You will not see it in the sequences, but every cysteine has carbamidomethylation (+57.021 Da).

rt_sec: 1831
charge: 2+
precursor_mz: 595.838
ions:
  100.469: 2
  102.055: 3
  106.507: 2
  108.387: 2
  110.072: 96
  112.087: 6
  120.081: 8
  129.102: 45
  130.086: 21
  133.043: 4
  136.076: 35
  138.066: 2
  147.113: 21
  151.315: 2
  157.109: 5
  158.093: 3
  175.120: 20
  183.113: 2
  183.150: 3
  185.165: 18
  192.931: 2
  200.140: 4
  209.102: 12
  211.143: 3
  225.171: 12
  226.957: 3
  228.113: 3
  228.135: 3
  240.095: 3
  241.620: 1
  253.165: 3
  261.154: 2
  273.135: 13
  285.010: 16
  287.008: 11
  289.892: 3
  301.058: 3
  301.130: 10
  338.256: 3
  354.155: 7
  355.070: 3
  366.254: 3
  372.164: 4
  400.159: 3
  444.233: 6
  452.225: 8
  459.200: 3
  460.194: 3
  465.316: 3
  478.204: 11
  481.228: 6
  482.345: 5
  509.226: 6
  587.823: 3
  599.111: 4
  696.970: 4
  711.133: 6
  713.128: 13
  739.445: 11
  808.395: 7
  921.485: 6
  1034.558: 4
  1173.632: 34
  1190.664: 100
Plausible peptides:
  RLIVQEYNR: 0.99
Mods: none; Formula: C52H87N17O15; Explained intensity: 33%; Bond coverage: 6 of 8; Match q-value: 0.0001; Residues whose order the peaks leave open: Q5-E6, Y7-N8
Fragment assignments: 175.120: y1, 452.225: y3, 808.395: y6, 921.485: y7, 1034.558: y8, 482.345: b4, 739.445: b6, 157.109: y1-H2O, 158.093: y1-NH3, 253.165: b2-NH3, 366.254: b3-NH3, 465.316: b4-NH3, 1190.664: parent, 102.055: Imm-E, 112.087: Imm-R-NH3, 136.076: Imm-Y

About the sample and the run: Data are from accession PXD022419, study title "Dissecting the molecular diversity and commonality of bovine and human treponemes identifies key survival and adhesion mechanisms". Digestion: trypsin. Measurements were performed with Q Exactive as the instrument.